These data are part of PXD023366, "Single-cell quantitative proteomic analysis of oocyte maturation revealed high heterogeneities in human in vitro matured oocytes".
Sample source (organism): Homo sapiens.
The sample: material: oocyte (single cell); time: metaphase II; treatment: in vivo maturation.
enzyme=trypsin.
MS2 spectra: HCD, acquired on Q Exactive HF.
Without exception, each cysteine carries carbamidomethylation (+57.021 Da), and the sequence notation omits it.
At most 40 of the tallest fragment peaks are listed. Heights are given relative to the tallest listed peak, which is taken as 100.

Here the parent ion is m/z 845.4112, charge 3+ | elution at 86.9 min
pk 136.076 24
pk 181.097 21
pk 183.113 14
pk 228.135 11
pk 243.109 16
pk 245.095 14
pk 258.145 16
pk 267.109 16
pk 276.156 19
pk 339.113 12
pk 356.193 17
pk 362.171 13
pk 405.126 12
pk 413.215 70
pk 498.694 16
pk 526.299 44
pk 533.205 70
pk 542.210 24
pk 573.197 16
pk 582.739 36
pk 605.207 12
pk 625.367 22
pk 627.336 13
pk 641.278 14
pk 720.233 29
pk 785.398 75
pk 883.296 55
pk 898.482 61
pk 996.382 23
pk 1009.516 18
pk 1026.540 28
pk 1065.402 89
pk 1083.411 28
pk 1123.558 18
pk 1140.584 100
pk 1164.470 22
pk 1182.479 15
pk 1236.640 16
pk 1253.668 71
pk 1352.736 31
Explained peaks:
- 136.076: imm(Y)
- 181.097: b2-CH4SO
- 228.135: internal LN
- 243.109: internal NQ
- 245.095: b2
- 258.145: y2-H2O
- 267.109: internal HE
- 276.156: y2
- 356.193: internal LNQ
- 405.126: b3
- 413.215: y3
- 526.299: y4
- 573.197: internal PCAED
- 605.207: b5
- 625.367: y5
- 627.336: y10²⁺
- 720.233: b6
- 785.398: y6
- 883.296: b7
- 898.482: y7
- 996.382: b8
- 1009.516: y8-NH3
- 1026.540: y8
- 1065.402: b9-H2O
- 1083.411: b9
- 1123.558: y9-NH3
- 1140.584: y9
- 1164.470: b10-H2O
- 1182.479: b10
- 1236.640: y10-NH3
- 1253.668: y10
- 1352.736: y11
Leading candidate: M[+15.9949]PCAEDYLSVVLNQLCVLHEK
Match probability: 85%
Other contenders: PM[+15.9949]CAEDYLSVVLNQLCVLHEK 10%
Two adjacent residues could be the other way round.
PTMs: oxidation on M1 | Chemical formula: C109H176N28O35S3 | Calculated mass: 2533.2015 Da | Protein: Albumin (ALB, P02768) | Location: 470-490 | Organism: Homo sapiens | Order not fixed by the main ion series: M1-P2, A4-E5, E20-K21